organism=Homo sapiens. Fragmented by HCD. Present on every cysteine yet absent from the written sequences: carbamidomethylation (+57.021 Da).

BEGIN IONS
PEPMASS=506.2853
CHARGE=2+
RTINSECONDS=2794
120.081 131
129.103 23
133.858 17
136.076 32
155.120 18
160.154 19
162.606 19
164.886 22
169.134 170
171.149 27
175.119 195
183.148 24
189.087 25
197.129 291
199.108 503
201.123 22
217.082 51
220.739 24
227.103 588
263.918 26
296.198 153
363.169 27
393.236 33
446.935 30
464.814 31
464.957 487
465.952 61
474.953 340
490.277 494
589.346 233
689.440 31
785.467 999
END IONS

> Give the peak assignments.
y7 785.467; b2 227.103; a2 199.108; y4 490.277; int. PV 197.129; y5 589.346; y1 175.119; int. PV-CO 169.134; int. PVV 296.198; Imm-F 120.081; y7 2+ 393.236

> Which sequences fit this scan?
PEPVVPFAR (prob. 95%)

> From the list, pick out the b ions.
b2.

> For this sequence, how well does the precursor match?
The calculated m/z comes out at 506.2847, for an error of +1.1 ppm.

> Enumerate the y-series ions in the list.
y1, y4, y5 and y7.